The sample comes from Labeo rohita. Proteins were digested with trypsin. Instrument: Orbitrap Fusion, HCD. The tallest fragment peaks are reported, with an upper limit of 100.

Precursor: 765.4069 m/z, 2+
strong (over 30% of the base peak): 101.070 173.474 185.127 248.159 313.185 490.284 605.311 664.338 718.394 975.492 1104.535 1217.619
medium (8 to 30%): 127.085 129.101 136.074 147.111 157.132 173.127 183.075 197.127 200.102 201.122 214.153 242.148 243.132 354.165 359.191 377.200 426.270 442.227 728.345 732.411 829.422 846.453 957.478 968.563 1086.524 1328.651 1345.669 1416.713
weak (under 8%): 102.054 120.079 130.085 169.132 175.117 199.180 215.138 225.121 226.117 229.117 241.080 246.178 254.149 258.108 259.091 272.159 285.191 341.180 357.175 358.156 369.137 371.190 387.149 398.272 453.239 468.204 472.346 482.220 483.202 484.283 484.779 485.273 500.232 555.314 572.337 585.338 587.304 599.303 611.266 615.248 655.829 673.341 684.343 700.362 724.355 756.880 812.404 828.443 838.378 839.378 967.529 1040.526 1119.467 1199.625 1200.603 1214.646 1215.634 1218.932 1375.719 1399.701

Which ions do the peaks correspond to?
y1 +K (147.111) | y2 +T (248.159) | y3 +E (377.200) | y4 +I (490.284) | y5 +D (605.311) | y6 +L (718.394) | y7 +Q (846.453) | y8 +E (975.492) | y9 +E (1104.535) | y10 +L (1217.619) | y11 +Q (1345.669) | y11 2+ (673.341) | y12 +A (1416.713) | b2 +IA (185.127) | b3 +Q (313.185) | b4 +L (426.270) | b5 +E (555.314) | b7 +EQ (812.404) | b9 +LD (1040.526) | y1-H2O (129.101) | y1-NH3 (130.085) | y3-H2O (359.191) | y5-H2O (587.304) | y7-H2O (828.443) | y7-NH3 (829.422) | y8-H2O (957.478) | y9-H2O (1086.524) | y10-NH3 (1200.603) | y11-NH3 (1328.651) | y11-H2O 2+ (664.338) | a2 (157.132) | a3 (285.191) | a4 (398.272) | prec-NH3 2+ (756.880) | int. AQ (200.102) | int. LD-CO (201.122) | int. QL-CO (214.153) | int. LE-CO (215.138) | int. LE-H2O (225.121) | int. LD (229.117) | int. EE-H2O (241.080) | int. QL (242.148) | int. LE (243.132) | int. EQ (258.108) | int. EE (259.091) | int. QLD (357.175) | int. DIE (358.156) | int. EEQ-H2O (369.137) | int. QLE (371.190) | int. EEQ (387.149) | int. AQLE (442.227) | int. QLEE (500.232) | Q immonium (101.070) | E immonium (102.054)

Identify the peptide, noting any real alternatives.
1. IAQLEEQLDIETK (near certain, 99%)

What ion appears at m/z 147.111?
m/z 147.111: y1, the last residue (K), charge 1+.

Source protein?
Myosin-9 (H4Q32_027725, A0ABQ8MVL2), residues 1660 to 1672; number of other genes with the same peptide: 1.

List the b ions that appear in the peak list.
b2, b3, b4, b5, b7 and b9.

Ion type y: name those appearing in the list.
y1, y2, y3, y4, y5, y6, y7, y8, y9, y10, y11 and y12.